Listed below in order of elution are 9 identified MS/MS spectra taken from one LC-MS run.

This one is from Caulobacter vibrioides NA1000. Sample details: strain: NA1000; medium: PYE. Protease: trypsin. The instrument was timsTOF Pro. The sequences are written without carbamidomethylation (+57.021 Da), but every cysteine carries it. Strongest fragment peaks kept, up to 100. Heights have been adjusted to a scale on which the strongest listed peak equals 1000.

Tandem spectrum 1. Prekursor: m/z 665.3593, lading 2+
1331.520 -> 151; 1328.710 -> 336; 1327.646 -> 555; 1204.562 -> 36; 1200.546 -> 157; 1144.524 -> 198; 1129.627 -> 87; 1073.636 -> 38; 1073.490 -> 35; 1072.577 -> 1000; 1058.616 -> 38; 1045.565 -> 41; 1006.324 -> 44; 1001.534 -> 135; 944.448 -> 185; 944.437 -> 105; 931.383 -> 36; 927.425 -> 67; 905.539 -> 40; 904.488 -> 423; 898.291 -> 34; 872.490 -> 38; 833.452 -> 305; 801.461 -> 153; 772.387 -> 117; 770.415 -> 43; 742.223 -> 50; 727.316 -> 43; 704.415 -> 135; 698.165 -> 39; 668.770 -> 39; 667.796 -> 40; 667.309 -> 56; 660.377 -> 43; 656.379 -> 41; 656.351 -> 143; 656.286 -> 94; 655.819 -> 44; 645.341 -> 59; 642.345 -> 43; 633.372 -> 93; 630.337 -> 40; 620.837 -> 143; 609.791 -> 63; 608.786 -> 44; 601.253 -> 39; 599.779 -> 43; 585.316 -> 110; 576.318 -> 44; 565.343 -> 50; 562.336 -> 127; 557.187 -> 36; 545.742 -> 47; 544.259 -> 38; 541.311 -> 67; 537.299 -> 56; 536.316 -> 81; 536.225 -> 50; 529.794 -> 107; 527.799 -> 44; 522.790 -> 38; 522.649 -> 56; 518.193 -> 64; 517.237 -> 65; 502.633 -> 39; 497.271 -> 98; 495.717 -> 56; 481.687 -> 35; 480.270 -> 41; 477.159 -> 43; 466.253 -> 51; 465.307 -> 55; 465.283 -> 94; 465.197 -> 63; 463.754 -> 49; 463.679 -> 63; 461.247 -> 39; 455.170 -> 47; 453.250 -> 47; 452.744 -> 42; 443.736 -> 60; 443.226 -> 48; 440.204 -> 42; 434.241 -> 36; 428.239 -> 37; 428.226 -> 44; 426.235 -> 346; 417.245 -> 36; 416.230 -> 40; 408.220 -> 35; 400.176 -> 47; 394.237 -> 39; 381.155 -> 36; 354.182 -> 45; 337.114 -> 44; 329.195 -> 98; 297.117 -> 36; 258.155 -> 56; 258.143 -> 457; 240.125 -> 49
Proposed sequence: AEAPKPAPAAPAPAA
Confidence: almost certain
Bond coverage: 9 of 14
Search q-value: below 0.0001
Protein match: Dihydrolipoyllysine-residue succinyltransferase component of 2-oxoglutarate dehydrogenase complex (sucB, A0A0H3C529)
Species: Caulobacter vibrioides
Neutral mass: 1328.704 Da
Annotation: y3 258.143, b9-H2O^2+ 408.220, y5 426.235, b10-H2O^2+ 443.736, b10^2+ 452.744, b10^2+ isotope 453.250, b5 497.271, y12^2+ 529.794, int. PKPAPA 562.336, b6-H2O 576.318, b13^2+ 585.316, b14^2+ 620.837, precursor-H2O^2+ 656.351, b9 833.452, b10 904.488, b11 1001.534, y12 1058.616, b12 1072.577, y13 1129.627

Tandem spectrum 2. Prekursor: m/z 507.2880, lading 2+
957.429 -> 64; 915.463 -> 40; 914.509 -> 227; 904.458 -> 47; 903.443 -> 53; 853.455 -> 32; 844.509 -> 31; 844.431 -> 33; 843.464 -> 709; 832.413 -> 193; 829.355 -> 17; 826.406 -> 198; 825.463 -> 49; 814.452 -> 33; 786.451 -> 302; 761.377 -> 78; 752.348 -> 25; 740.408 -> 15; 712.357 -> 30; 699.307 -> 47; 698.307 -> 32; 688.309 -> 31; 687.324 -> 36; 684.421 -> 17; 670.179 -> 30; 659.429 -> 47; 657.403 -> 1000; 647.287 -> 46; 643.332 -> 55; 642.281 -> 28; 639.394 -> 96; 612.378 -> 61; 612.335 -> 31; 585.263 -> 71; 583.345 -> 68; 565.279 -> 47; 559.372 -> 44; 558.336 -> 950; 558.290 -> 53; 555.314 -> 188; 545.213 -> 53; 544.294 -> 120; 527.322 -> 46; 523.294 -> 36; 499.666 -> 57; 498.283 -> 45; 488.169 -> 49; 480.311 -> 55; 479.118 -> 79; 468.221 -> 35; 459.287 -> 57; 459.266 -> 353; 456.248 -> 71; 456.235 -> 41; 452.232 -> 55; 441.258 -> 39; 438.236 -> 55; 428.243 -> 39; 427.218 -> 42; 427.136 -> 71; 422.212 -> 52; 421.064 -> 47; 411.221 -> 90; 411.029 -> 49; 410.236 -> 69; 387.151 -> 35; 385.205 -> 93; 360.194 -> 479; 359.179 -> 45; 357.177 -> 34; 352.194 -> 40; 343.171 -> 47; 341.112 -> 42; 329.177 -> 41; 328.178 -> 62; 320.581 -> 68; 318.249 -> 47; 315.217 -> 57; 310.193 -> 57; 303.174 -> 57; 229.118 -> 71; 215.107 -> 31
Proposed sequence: VAGEVVVGAGR
Confidence: almost certain
Bond coverage: 8 of 10
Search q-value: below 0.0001
Protein match: NAD(P)H quinone oxidoreductase, PIG3 family (CCNA_03402, A0A0H3CBI0)
Species: Caulobacter vibrioides
Neutral mass: 1012.561 Da
Annotation: int. EV 229.118, y3 303.174, y4-NH3 343.171, b4 357.177, y4 360.194, int. GEVV 385.205, b5-H2O 438.236, b5 456.248, y5 459.266, precursor-H2O^2+ 498.283, a6 527.322, b6 555.314, y6 558.336, y7 657.403, y8 786.451, y9-H2O 825.463, y9 843.464, y10 914.509

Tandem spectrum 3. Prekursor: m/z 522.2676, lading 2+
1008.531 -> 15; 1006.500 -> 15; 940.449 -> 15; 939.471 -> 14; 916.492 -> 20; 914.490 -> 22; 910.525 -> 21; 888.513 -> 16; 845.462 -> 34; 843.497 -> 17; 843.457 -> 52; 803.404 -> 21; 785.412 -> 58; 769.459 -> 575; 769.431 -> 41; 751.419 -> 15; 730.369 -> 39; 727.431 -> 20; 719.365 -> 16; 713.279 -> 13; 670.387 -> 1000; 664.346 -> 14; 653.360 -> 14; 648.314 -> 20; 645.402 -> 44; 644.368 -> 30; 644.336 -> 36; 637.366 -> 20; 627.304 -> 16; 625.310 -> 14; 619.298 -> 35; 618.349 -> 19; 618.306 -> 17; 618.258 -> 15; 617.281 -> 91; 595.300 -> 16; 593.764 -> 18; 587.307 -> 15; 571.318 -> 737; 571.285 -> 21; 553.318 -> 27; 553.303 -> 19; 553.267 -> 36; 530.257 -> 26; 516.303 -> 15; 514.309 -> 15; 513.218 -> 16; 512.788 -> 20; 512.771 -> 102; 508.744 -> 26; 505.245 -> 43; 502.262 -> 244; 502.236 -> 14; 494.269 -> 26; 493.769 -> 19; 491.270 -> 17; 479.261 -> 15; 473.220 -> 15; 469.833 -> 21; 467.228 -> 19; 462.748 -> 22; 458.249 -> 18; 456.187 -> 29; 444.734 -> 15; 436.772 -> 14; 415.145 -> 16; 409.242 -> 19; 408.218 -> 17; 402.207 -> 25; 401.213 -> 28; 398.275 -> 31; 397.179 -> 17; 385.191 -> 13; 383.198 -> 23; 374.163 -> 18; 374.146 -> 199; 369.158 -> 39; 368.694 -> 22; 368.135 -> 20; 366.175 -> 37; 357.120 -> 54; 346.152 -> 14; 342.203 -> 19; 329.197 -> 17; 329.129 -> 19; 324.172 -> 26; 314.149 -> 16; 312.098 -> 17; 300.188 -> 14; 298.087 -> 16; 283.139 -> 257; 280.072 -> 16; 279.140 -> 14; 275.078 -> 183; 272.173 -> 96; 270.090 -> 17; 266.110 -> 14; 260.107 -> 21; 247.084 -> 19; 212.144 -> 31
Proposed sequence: NCVVGIEPR
Confidence: almost certain
Bond coverage: 5 of 8
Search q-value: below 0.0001
Protein match: Fumarate hydratase class II (fumC, Q9A6I5)
Species: Caulobacter vibrioides
Neutral mass: 1042.521 Da
Annotation: a2 247.084, int. CV 260.107, y2 272.173, b2 275.078, a3 346.152, b3-NH3 357.120, b3 374.146, y3-H2O 383.198, y3 401.213, b4-NH3 456.187, b4 473.220, b5-NH3 513.218, y5-H2O 553.303, y5 571.318, b6-H2O 625.310, y6-NH3 653.360, y6 670.387, y7 769.459

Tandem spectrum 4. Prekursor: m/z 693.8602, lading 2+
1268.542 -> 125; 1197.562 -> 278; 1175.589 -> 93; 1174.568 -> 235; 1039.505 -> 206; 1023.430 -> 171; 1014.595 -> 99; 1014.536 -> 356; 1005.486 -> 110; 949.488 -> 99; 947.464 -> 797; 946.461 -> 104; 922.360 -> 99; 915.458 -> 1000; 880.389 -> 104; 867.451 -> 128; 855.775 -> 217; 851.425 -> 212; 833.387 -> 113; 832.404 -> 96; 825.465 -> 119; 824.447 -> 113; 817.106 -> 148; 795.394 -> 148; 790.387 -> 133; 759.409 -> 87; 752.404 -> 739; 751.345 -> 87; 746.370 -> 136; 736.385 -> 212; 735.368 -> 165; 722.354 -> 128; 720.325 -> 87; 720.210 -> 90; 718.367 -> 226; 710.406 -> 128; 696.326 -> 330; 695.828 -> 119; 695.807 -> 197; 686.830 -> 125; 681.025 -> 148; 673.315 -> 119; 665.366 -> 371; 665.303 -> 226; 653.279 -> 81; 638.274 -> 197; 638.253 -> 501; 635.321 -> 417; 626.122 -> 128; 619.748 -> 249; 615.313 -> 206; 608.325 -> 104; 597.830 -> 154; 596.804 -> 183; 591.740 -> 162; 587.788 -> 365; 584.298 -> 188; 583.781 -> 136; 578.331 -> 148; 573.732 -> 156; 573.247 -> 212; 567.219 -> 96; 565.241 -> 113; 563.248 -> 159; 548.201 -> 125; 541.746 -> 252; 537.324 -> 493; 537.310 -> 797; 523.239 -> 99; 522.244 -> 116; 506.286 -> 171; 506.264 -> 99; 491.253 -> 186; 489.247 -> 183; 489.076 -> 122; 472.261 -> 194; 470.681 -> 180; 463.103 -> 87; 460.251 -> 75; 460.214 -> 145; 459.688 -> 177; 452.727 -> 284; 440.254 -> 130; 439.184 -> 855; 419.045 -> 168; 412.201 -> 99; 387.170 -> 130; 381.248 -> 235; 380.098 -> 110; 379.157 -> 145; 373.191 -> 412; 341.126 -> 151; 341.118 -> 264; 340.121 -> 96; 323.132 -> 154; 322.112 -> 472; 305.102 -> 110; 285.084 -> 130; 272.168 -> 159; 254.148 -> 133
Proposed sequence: IVCVYSQPPAPR
Confidence: almost certain
Bond coverage: 8 of 11
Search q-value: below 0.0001
Protein match: Methionyl-tRNA formyltransferase (fmt, B8GYF1)
Species: Caulobacter vibrioides
Neutral mass: 1385.706 Da
Annotation: y2 272.168, b3 373.191, y4 440.254, b4 472.261, y5 537.310, y10^2+ 587.788, b5 635.321, y6 665.366, b6 722.354, y7-NH3 735.368, y7 752.404, b7-H2O 832.404, b7-NH3 833.387, y8 915.458, b8 947.464, y9 1014.536, y10 1174.568

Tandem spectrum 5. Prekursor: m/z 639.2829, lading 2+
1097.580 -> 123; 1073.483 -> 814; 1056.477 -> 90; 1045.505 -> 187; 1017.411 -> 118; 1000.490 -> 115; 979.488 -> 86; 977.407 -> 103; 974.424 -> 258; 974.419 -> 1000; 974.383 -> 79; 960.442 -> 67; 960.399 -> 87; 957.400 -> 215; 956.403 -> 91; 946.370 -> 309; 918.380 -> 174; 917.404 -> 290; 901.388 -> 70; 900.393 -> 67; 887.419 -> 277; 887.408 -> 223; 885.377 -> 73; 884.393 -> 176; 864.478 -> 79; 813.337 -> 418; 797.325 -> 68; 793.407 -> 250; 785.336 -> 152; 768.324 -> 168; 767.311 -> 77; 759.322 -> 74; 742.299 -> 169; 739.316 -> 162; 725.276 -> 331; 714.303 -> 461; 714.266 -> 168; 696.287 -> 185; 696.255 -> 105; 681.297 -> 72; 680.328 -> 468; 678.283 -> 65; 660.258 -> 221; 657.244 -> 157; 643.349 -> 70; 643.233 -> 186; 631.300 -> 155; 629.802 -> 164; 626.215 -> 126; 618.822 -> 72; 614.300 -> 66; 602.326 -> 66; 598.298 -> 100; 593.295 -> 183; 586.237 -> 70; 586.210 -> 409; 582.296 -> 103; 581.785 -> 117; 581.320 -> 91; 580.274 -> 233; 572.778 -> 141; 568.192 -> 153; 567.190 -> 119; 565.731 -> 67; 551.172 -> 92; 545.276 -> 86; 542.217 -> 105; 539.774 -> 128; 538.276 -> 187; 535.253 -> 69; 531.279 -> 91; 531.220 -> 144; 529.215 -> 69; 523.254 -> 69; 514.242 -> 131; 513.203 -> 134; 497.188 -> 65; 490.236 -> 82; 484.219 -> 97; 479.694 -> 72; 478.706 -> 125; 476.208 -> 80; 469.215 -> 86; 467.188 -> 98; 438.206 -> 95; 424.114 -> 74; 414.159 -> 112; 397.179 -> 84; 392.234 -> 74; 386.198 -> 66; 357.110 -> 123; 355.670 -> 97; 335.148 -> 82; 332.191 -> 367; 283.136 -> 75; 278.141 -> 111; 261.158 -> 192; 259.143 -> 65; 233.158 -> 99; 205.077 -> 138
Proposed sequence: FIAPDSNGDGVAD
Confidence: almost certain
Bond coverage: 7 of 12
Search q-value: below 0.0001
Protein match: Autotransporter protein (CCNA_00290, A0A0H3C5K7)
Species: Caulobacter vibrioides
Neutral mass: 1276.551 Da
Annotation: y2 205.077, b2 261.158, b3 332.191, int. PDSN 414.159, y5 476.208, int. PDSNGD 586.210, b6 631.300, b8-NH3 785.336, b9 917.404, y10 946.370, b10-H2O 956.403, b10-NH3 957.400, b10 974.419, y11 1017.411, b11-NH3 1056.477, b11 1073.483

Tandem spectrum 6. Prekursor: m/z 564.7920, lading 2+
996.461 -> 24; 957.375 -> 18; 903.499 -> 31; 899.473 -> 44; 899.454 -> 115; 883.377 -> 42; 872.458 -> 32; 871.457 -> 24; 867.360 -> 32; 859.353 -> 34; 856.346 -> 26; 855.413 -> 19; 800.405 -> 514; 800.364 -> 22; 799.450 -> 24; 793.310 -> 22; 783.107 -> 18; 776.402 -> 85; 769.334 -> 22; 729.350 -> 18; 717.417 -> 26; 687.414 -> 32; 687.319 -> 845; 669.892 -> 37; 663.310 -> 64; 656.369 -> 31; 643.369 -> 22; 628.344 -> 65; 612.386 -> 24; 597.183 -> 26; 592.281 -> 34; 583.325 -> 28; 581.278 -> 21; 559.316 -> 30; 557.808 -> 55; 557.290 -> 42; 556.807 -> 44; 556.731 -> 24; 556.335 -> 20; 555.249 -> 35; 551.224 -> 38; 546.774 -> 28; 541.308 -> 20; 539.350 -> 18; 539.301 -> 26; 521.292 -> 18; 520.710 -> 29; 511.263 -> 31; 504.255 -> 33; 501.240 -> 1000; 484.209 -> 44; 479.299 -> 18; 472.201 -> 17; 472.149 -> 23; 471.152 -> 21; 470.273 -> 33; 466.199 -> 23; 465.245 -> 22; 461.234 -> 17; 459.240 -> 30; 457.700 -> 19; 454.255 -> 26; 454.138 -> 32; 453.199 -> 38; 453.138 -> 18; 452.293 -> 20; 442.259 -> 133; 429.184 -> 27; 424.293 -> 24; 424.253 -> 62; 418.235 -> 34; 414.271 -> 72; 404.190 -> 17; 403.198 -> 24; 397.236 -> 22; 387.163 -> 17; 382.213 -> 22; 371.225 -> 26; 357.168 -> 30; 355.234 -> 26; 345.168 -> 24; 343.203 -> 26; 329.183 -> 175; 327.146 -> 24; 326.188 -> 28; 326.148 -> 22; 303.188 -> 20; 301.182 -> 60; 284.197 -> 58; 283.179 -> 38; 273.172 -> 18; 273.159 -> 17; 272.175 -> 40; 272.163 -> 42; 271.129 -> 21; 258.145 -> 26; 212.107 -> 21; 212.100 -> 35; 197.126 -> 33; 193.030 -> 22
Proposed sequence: ASAVLWPGDGR
Confidence: almost certain
Bond coverage: 5 of 10
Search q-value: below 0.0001
Protein match: TonB dependent receptor (CCNA_03615, A0A0H3CDK2)
Species: Caulobacter vibrioides
Neutral mass: 1127.569 Da
Annotation: b3-H2O 212.100, int. SAV 258.145, int. AVL 284.197, b4 329.183, int. SAVL 371.225, y4-NH3 387.163, y4 404.190, b5-H2O 424.253, int. AVLW 470.273, y5-NH3 484.209, y5 501.240, b6 628.344, y6 687.319, y7 800.405, y8 899.473

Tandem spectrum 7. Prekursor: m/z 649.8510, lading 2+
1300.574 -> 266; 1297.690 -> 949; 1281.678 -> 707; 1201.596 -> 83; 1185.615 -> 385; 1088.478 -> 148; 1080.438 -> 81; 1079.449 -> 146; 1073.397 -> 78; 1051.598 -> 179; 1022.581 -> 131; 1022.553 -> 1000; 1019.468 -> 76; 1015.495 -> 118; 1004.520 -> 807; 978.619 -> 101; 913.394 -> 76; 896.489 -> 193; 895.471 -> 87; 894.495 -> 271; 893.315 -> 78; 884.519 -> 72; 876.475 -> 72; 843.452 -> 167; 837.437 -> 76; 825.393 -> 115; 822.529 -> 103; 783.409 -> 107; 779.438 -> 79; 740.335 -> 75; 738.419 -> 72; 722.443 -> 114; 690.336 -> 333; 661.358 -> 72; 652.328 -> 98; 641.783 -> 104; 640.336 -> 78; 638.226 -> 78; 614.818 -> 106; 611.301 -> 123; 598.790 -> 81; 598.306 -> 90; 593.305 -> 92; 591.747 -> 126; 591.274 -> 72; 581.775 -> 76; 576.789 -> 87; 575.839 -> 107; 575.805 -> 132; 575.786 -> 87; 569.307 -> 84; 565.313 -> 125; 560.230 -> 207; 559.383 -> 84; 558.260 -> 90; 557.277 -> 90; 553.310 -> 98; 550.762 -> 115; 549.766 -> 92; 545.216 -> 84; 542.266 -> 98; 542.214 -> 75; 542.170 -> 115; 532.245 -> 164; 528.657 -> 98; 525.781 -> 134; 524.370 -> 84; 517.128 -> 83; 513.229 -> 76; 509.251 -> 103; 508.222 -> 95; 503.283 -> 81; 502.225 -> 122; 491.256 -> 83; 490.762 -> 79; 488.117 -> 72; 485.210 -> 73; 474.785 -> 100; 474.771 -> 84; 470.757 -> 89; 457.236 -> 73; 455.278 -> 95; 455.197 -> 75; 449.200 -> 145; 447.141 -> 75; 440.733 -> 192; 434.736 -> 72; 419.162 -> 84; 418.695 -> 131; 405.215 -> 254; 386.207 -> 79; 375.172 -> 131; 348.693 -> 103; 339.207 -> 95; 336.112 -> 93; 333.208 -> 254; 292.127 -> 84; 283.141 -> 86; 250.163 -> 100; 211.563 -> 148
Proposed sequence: LYQGDYIIVSK
Confidence: almost certain
Bond coverage: 6 of 10
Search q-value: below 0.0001
Protein match: Signal peptidase I (CCNA_01629, A0A0H3C8K1)
Species: Caulobacter vibrioides
Neutral mass: 1297.687 Da
Annotation: y3 333.208, b3 405.215, y5 559.383, b5-NH3 560.230, y10^2+ 593.305, y6 722.443, b6 740.335, y8-H2O 876.475, y8 894.495, y9 1022.553, y10 1185.615

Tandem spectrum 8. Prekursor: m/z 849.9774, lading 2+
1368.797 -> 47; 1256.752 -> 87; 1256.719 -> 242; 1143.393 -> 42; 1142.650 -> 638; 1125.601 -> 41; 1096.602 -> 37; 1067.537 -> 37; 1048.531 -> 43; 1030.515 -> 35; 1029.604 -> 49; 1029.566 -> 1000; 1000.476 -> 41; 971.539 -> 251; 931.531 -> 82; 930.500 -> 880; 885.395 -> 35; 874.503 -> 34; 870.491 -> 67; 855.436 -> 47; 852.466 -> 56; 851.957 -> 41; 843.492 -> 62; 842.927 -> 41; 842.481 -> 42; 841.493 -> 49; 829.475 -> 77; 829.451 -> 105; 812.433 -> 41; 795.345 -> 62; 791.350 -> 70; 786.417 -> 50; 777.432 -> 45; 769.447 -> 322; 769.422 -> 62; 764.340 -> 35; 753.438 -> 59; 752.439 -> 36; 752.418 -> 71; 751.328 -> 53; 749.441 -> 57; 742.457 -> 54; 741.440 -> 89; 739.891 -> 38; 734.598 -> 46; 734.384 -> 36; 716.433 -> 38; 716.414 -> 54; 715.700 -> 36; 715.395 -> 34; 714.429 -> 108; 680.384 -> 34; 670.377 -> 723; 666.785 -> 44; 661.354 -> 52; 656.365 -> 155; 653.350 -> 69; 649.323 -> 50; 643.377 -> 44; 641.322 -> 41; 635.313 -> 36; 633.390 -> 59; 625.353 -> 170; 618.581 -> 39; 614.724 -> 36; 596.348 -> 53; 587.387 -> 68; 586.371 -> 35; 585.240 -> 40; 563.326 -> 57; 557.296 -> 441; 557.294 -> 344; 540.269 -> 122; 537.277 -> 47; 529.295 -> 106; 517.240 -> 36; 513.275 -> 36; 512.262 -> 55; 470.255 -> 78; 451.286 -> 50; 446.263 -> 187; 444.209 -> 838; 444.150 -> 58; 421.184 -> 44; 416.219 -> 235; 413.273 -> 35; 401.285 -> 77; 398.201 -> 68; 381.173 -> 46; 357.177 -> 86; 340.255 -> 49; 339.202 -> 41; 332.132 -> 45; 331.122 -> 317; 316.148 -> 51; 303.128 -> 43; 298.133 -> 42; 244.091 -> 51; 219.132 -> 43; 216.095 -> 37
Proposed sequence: SDQILLVTDQGQLIR
Confidence: almost certain
Bond coverage: 9 of 14
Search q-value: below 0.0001
Protein match: DNA gyrase subunit A (gyrA, A0A0H3C8L4)
Species: Caulobacter vibrioides
Neutral mass: 1697.940 Da
Annotation: int. DQ 244.091, a3 303.128, int. VTD 316.148, b3 331.122, int. DQI 357.177, y3 401.285, b4 444.209, a5 529.295, b5-NH3 540.269, b5 557.294, y5 586.371, b6-NH3 653.350, b6 670.377, y6 714.429, b7-NH3 752.418, b7 769.447, y7-NH3 812.433, y7 829.451, b8 870.491, y8 930.500, y9 1029.566, y10 1142.650

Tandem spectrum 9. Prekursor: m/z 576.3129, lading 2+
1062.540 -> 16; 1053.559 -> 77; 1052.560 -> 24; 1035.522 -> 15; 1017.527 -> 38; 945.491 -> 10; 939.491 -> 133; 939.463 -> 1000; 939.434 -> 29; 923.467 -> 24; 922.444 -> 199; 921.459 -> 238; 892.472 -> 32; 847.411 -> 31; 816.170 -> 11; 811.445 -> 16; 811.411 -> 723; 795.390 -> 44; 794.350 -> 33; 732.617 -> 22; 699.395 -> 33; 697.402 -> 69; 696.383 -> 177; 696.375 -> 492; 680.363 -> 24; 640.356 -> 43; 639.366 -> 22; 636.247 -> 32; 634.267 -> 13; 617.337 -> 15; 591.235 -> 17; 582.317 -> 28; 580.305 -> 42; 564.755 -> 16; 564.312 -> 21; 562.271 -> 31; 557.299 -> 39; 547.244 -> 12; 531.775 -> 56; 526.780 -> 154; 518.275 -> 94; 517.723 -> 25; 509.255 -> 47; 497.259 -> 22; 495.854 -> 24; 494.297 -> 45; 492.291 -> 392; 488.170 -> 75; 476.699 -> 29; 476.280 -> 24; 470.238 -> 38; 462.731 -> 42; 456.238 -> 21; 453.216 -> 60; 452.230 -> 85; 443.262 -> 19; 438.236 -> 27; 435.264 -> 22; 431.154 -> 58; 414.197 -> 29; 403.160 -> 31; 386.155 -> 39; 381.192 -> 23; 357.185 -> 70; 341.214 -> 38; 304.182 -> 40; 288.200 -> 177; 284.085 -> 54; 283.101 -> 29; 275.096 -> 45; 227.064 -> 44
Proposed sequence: VLQDGFGFLR
Confidence: almost certain
Bond coverage: 8 of 9
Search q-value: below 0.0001
Protein match: Transcription termination factor Rho (rho, A0A0H3CG88)
Species: Caulobacter vibrioides
Neutral mass: 1150.611 Da
Annotation: y2 288.200, b3 341.214, int. LQDG 414.197, y3 435.264, b4-H2O 438.236, b4 456.238, y8^2+ 470.238, y4 492.291, y9-NH3^2+ 518.275, y9^2+ 526.780, y5 639.366, y6 696.383, y7 811.411, b8-NH3 847.411, y8-H2O 921.459, y8-NH3 922.444, y8 939.463, y9-NH3 1035.522, y9 1052.560